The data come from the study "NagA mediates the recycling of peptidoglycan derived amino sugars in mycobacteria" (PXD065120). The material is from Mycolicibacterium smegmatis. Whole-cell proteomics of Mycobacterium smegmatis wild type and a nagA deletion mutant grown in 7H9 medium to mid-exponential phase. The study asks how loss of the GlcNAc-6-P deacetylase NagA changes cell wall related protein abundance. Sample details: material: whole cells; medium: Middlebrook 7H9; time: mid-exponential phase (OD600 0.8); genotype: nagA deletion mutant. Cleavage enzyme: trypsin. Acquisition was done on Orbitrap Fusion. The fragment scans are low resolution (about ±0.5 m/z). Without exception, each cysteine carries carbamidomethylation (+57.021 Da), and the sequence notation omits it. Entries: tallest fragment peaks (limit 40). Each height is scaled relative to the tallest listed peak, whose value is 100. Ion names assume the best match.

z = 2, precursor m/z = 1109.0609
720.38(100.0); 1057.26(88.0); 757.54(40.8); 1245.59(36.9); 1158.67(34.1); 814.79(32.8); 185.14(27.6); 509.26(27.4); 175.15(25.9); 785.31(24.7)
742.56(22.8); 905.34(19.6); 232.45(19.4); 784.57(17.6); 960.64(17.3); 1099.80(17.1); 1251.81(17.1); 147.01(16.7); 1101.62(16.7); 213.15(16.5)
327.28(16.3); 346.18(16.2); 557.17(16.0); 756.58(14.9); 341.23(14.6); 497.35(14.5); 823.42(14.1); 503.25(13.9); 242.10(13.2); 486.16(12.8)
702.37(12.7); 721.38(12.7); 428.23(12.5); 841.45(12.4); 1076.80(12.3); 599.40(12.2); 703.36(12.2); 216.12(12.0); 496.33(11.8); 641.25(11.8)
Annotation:
| m/z | ion |
|---|---|
| 720.38 | y7 |
| 1245.59 | y13 |
| 1158.67 | y12 |
| 185.14 | a2 |
| 509.26 | y5 |
| 785.31 | b8-NH3 |
| 905.34 | y9 |
| 147.01 | y1 |
| 1101.62 | y11 |
| 213.15 | b2 |
| 327.28 | b3 |
| 346.18 | y4 |
| 497.35 | b5-H2O |
| 702.37 | y7-H2O |
| 721.38 | y7 iso1 |
| 428.23 | b4 |
| 841.45 | b9-H2O |
Peptide candidates:
* VINTSSEAGLSGPVGQPNYGAAK, probability 0.99
Chemical formula: C95H153N27O34
Monoisotopic mass: 2216.1073 Da
Precursor mass error: -0.0 ppm
Intensity explained: 47%
Cleavages seen: 11 of 22
Protein match: Short-chain dehydrogenase/reductase SDR (MSMEI_5743, I7G970)
Position in protein: 160-182
Stretches of unproven order: V1-I2, S5-L10, P13-V14, G15-Q16, P17-N18, G20-A22